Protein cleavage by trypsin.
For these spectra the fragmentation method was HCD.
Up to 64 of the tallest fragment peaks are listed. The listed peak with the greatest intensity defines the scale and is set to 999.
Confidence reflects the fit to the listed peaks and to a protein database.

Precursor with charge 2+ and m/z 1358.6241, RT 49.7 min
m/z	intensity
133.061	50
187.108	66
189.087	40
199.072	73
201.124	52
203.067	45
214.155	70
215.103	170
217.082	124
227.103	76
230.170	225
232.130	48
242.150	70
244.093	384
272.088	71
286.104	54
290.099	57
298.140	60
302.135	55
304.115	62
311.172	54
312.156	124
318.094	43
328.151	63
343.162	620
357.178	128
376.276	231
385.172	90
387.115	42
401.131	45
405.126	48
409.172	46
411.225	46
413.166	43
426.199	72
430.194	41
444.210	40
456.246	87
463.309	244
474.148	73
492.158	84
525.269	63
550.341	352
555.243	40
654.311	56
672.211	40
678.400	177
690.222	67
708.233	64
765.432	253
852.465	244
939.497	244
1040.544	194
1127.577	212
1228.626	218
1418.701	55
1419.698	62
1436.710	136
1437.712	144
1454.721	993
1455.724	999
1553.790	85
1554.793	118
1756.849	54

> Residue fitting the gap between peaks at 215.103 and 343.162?
gap=128.059; residue=glutamine (Q); residue mass=128.059

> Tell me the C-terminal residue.
K, that is, lysine.

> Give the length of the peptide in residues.
It has 24 residues.

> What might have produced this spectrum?
VDQLSESSDSDVPETSTSSSQSSK[+229.1629]
Estimated probability: 0.99

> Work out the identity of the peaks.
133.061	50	none
187.108	66	a2
189.087	40	int(TS)
199.072	73	int(SE-18)
201.124	52	int(LS)
203.067	45	int(SD)
214.155	70	int(QL-28)
215.103	170	b2
217.082	124	int(SE)
227.103	76	int(PE)
230.170	225	tag ion
232.130	48	none
242.150	70	int(QL)
244.093	384	int(DQ)
272.088	71	int(SSD-18)
286.104	54	int(SES-18)
290.099	57	int(SSD)
298.140	60	none
302.135	55	int(SDV)
304.115	62	int(SES)
311.172	54	none
312.156	124	int(DVP)
318.094	43	int(DSD)
328.151	63	int(PET)
343.162	620	b3
357.178	128	int(DQL)
376.276	231	y1
385.172	90	none
387.115	42	none
401.131	45	none
405.126	48	int(SDSD)
409.172	46	none
411.225	46	none
413.166	43	none
426.199	72	none
430.194	41	none
444.210	40	int(DQLS)
456.246	87	b4
463.309	244	y2
474.148	73	none
492.158	84	none
525.269	63	b5-18
550.341	352	y3
555.243	40	none
654.311	56	b6-18
672.211	40	none
678.400	177	y4
690.222	67	none
708.233	64	none
765.432	253	y5
852.465	244	y6
939.497	244	y7
1040.544	194	y8
1127.577	212	y9
1228.626	218	y10
1418.701	55	none
1419.698	62	none
1436.710	136	y12-18
1437.712	144	y12-18 isotope
1454.721	993	y12
1455.724	999	y12 isotope
1553.790	85	y13
1554.793	118	y13 isotope
1756.849	54	none

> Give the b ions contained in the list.
b2, b3 and b4.